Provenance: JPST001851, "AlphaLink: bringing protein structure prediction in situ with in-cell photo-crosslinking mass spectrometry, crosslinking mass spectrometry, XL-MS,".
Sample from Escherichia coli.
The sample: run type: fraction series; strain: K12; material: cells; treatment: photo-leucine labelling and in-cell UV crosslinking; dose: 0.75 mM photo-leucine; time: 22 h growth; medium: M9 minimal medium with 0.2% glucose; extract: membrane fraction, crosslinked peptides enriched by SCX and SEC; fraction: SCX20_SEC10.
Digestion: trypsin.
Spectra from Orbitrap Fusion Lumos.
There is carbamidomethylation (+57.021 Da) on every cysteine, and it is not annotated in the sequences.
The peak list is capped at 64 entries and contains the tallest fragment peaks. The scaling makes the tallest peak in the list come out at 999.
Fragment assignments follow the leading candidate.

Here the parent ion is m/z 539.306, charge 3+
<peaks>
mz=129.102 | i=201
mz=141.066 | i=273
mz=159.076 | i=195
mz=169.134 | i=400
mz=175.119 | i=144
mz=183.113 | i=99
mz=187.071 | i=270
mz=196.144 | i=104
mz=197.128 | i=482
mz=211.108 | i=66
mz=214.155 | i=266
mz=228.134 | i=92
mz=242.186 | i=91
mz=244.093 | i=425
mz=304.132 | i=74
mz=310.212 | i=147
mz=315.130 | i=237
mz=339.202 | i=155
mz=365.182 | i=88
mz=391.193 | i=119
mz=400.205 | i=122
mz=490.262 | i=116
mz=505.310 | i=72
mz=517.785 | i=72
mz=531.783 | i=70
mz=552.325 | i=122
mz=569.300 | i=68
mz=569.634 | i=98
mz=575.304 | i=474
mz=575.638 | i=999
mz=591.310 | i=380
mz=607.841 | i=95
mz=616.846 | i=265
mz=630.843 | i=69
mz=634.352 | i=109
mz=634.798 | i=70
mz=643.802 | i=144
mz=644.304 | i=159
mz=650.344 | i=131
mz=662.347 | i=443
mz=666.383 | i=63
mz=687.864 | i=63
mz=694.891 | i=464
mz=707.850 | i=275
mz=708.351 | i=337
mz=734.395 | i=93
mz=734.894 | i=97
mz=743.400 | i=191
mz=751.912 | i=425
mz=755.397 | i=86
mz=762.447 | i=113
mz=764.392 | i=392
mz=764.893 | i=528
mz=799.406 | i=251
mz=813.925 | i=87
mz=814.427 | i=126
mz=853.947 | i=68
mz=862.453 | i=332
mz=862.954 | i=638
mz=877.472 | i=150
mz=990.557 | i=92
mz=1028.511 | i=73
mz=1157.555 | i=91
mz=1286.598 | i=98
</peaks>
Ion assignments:
y(4)	505.310
y(5) +E	634.352
y(6) +K	762.447
y(7) +D	877.472
y(8) +L	990.557
y(9)^2 +L	552.325
y(10)^2 +E	616.846
y(11)^2 +V	666.383
y(12)^2 +G	694.891
y(13)^2 +N	751.912
b(2) +LN	228.134
y(1)-H2O	129.102
y(10)-H2O^2	607.841
y(13)-NH3^2	743.400
b(2)-NH3	211.108
First choice: LNGVELLDKETTRK
Certainty: confident, 99%
Molecular formula: C69H122N20O24; Bond coverage: 10 of 13; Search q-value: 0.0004; Source protein: LPS-assembly lipoprotein LptE (lptE, Q8XBN9); Location: 57-70; Protein's organism: Escherichia coli
Likely interfering peptide: ADQIPVLKEETQHATVSER, charge 4, m/z 538.53; its peaks: y(1) 175.119, b(2) 187.071, b(3) 315.130, y(3) 391.193, y(4) 490.262, y(5) 591.310, y(6) 662.347, y(7) 799.406, y(9) 1028.511, y(10) 1157.555, y(11) 1286.598